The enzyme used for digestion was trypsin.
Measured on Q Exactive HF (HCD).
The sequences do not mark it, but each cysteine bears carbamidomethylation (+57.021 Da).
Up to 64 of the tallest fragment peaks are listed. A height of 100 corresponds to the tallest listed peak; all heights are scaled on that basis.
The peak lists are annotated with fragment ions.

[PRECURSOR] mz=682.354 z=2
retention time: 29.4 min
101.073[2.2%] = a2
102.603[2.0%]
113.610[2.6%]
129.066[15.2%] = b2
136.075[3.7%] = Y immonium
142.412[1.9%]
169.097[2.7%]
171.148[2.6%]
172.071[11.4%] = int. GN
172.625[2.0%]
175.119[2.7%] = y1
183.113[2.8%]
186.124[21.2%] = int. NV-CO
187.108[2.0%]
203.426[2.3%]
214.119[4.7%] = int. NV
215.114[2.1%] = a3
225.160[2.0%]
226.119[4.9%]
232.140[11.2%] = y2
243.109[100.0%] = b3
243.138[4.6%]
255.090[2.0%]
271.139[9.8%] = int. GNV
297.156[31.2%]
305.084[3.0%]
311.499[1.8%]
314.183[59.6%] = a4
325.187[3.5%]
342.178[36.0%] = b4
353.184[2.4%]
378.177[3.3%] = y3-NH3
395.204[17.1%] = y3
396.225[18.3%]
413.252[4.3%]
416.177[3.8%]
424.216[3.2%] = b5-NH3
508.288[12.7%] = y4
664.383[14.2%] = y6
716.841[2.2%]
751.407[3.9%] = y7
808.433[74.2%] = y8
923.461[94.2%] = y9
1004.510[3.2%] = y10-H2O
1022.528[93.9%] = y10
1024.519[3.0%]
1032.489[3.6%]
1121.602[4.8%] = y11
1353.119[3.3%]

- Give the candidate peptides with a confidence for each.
  * AGNVVDGSGVIYGR - 99%

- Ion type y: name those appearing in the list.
  y1, y2, y3, y4, y6, y7, y8, y9, y10 and y11.

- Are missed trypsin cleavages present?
  None present.

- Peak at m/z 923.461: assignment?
  That peak, m/z 923.461, is y9: the last 9 residues (DGSGVIYGR), charge 1+.

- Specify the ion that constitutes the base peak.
  m/z 243.109 corresponds to b3, i.e. the first 3 residues (AGN), charge 1+.